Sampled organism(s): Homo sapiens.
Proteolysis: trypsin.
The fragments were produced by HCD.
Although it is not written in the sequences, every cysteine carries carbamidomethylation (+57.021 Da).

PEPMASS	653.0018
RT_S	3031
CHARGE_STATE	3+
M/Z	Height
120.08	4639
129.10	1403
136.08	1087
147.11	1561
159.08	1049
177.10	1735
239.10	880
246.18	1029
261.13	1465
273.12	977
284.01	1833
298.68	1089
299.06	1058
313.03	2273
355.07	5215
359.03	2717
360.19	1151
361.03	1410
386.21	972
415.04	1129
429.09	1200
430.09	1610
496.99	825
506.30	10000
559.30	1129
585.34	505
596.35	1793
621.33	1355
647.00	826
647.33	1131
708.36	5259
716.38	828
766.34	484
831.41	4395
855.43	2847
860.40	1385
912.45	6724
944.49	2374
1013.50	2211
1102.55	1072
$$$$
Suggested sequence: ASNLKAMDLTGFSDPYVK
Certainty: high
PTMs: none; Molecular formula: C87H137N21O28S; Calculated mass: 1955.9663 Da; Precursor mass error: +8.8 ppm; Explained intensity: 65%; From protein: Synaptotagmin-3 (SYT3, Q9BQG1); Position in protein: 455-472; Species: Homo sapiens; Neutral mass: 1955.984 Da
Marked peaks: y1 147.11 | y2 246.18 | y4 506.30 | y5 621.33 | y6 708.36 | y7 855.43 | y8 912.45 | y9 1013.50 | b2 159.08 | b3 273.12 | b4 386.21 | b6 585.34 | b7 716.38 | b8 831.41 | b9 944.49 | y1-H2O 129.10 | parent-H2O+++ 647.00 | parent-NH3+++ 647.33 | internal-PY 261.13 | internal-PYV 360.19 | imm F 120.08 | imm Y 136.08